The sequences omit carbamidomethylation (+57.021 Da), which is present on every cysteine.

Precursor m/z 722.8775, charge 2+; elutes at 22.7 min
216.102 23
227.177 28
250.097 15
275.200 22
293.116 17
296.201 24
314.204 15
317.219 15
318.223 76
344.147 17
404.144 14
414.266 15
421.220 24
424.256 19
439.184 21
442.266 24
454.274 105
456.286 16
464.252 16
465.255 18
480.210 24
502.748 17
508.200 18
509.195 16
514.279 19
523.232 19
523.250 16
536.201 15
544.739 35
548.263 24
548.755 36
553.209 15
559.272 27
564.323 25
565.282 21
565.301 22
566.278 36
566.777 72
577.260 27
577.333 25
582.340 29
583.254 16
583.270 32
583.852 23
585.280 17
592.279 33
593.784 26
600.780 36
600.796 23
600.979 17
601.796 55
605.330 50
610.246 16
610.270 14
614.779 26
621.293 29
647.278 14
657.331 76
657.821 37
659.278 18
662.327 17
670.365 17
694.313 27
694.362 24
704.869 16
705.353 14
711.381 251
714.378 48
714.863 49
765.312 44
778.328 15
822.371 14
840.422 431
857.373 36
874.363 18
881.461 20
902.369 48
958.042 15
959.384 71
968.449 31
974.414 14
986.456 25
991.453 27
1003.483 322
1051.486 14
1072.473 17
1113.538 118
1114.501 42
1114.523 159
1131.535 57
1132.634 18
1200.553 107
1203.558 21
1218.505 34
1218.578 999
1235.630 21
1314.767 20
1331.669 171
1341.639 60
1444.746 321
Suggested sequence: IISQYEEQHGLK
Confidence in the match: 0.99
Other candidates: -
Mods: none | Molecular formula: C64H101N17O21 | Theoretical neutral mass: 1443.7358 Da | Mass error: +3.2 ppm | Intensity explained: 66% | Measured neutral mass: 1443.740 Da
Fragment annotation: 1218.578 y10; 840.422 y7; 1003.483 y8; 1444.746 p; 711.381 y6; 1331.669 y11; 1114.523 y9-NH3; 1113.538 y9-H2O; 1200.553 y10-H2O; 454.274 y4; 657.331 y11-H2O^2; 1131.535 y9; 605.330 b5; 657.821 y11-NH3^2; 600.780 y10-H2O^2; 566.278 y9^2; 582.340 y5; 227.177 b2; 577.333 a5; 986.456 y8-NH3; 296.201 b3-H2O; 694.362 y6-NH3; 442.266 b4; 565.301 y5-NH3; 424.256 b4-H2O; 293.116 internal YE; 314.204 b3; 317.219 y3

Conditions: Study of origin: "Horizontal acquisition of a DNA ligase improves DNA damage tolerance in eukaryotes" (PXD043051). Taxon: Adineta vaga. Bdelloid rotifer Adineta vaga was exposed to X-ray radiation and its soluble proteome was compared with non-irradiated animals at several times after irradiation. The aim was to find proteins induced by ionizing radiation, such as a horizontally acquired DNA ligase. Sample conditions: material: whole animal soluble protein extract. Proteolytic enzyme: trypsin. The peptides were measured on timsTOF Pro.